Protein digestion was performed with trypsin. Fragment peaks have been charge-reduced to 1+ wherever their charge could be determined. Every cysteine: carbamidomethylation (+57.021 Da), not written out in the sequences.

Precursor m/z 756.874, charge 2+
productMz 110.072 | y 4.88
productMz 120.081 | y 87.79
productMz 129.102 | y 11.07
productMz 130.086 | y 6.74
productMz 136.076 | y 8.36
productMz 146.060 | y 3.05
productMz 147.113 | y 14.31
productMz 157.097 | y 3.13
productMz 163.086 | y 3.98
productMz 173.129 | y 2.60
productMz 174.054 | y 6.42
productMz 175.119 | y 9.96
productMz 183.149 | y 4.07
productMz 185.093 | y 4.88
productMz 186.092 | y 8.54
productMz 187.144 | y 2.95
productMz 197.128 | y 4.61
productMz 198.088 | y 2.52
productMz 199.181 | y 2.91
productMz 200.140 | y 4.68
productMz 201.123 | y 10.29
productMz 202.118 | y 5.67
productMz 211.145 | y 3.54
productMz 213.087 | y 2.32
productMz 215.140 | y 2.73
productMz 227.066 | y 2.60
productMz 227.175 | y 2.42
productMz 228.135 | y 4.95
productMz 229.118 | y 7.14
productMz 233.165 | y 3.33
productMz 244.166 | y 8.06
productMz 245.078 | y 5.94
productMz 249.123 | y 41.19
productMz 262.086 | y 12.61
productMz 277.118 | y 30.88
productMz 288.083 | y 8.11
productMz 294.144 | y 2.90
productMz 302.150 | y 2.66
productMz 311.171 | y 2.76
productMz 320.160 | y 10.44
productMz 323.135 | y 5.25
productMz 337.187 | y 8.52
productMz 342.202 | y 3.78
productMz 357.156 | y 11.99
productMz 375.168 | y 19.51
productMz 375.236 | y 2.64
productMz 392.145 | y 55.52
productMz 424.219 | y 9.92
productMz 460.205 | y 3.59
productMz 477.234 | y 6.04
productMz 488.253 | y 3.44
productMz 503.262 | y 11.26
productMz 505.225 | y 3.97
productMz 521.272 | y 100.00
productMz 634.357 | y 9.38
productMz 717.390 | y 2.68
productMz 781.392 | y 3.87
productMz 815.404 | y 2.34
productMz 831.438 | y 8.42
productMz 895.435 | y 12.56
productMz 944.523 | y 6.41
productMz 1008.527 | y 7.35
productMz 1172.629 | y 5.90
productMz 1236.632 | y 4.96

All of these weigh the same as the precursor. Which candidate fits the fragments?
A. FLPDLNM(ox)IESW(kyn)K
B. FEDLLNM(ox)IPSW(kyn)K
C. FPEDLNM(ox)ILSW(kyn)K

B, peptide FEDLLNM(ox)IPSW(kyn)K. How many b and y ions match? 3 for A, 12 for B and 3 for C.

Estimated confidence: 90%
Assigned peaks:
| m/z | ion |
|---|---|
| 120.08 | Imm-F |
| 129.10 | y1-H2O |
| 130.09 | y1-NH3 |
| 147.11 | y1 |
| 157.10 | int PS-CO |
| 183.15 | int IP-CO |
| 185.09 | int PS |
| 199.18 | int LL-CO |
| 200.14 | int LN-CO |
| 201.12 | int DL-CO |
| 211.15 | int IP |
| 227.07 | int ED-H2O |
| 227.18 | int LL |
| 228.14 | int LN |
| 229.12 | int DL |
| 245.08 | int ED |
| 249.12 | a2 |
| 262.09 | int NM(ox) |
| 277.12 | b2 |
| 320.16 | y2-NH3 |
| 337.19 | y2 |
| 342.20 | int DLL |
| 375.17 | int LNM(ox) |
| 392.15 | b3 |
| 424.22 | y3 |
| 477.23 | a4 |
| 488.25 | int LLNM(ox) |
| 503.26 | y4-H2O |
| 505.23 | b4 |
| 521.27 | y4 |
| 634.36 | y5 |
| 717.39 | y6-CH4SO |
| 781.39 | y6 |
| 831.44 | y7-CH4SO |
| 895.44 | y7 |
| 944.52 | y8-CH4SO |
| 1008.53 | y8 |
| 1172.63 | y10-CH4SO |
| 1236.63 | y10 |